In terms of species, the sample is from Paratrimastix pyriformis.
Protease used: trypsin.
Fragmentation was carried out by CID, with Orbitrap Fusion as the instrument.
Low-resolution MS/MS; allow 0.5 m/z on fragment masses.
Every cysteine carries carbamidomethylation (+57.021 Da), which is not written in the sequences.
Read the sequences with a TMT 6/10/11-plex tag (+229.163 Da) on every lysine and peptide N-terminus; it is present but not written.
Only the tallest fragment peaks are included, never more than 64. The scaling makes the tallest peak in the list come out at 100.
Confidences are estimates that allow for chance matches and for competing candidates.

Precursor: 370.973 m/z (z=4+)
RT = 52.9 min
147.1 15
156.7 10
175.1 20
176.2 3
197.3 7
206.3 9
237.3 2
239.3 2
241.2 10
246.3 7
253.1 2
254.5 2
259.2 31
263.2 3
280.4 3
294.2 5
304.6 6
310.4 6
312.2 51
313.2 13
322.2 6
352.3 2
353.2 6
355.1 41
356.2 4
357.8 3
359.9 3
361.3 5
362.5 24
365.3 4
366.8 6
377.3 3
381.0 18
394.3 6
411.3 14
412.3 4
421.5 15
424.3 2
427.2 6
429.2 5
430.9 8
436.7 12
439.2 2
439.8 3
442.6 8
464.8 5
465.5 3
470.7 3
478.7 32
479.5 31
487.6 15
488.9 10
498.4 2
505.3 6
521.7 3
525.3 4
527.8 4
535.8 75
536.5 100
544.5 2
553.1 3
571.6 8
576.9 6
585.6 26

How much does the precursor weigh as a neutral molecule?
1479.863 Da, where the mass equals 4 times (m/z − 1.00728).

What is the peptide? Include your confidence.
FQVRPVNVHR
Est. probability: 99%

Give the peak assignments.
535.8: b7 2+, 312.2: y2, 478.7: b6 2+, 585.6: b8 2+, 175.1: y1, 381.0: b4 2+, 411.3: y3, 156.7: y2 2+, 488.9: y8 2+, 206.3: y3 2+, 505.3: b2, 412.3: y3 iso1, 525.3: y4, 377.3: b1